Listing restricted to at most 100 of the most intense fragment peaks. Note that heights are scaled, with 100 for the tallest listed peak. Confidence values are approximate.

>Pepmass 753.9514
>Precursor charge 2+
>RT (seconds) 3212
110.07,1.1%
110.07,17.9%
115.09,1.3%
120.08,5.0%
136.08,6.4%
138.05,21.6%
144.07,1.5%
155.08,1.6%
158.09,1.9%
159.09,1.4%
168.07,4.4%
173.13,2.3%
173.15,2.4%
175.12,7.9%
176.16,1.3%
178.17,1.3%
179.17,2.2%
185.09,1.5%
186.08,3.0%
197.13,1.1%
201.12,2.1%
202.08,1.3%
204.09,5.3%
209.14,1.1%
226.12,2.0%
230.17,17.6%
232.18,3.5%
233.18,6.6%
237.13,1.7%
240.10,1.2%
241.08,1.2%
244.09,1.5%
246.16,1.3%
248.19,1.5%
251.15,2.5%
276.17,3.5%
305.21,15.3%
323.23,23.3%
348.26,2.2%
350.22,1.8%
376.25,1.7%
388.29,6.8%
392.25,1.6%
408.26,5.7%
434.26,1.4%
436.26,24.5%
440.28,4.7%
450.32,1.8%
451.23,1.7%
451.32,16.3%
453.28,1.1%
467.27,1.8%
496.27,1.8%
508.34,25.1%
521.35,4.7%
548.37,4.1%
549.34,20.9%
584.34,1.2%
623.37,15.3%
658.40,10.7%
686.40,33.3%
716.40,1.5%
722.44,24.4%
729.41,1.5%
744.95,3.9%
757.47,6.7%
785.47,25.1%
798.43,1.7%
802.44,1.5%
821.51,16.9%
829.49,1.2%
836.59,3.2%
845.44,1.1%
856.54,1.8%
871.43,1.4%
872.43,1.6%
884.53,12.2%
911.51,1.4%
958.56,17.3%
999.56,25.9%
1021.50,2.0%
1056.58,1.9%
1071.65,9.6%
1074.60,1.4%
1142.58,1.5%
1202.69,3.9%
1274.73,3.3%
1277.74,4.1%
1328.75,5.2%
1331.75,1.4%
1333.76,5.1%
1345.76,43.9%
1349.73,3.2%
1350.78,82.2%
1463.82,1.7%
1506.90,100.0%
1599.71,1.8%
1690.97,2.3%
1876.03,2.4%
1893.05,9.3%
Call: (tmtpro)-MLHVVDGK(tmtpro)
Chance of being right: 99%
Also possible: none close
Mods: a TMTpro tag on the N-terminus and a TMTpro tag on K8 | Calculated mass: 1505.8885 Da | Matched intensity: 54% | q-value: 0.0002 | Source protein: ubiquitinyl hydrolase 1 (Usp32, A0ABK0LXJ2) | Protein positions: 190-197 | Neutral mass: 1505.888 Da
Assignments: imm H = 110.07 | cleaved tag = 305.21 | int(LHV) = 350.22 | a1 = 408.26 | b1 = 436.26 | int(HVVD) = 451.23 | y1 = 451.32 | y2 = 508.34 | a2 = 521.35 | b2 = 549.34 | y3 = 623.37 | a3 = 658.40 | b3 = 686.40 | y4 = 722.44 | p-H2O++ = 744.95 | a4 = 757.47 | b4 = 785.47 | y5 = 821.51 | a5 = 856.54 | b5 = 884.53 | y6 = 958.56 | b6 = 999.56 | b7 = 1056.58 | y7 = 1071.65 | p = 1506.90

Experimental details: Organism(s): Rattus norvegicus. Experimental condition: material: hippocampus; time: young adult (8 weeks old at start); tmt mix: ethanol gavage and water gavage rats; fraction: 11. The protein sample was treated with trypsin for digestion. These spectra were measured on Q Exactive HF.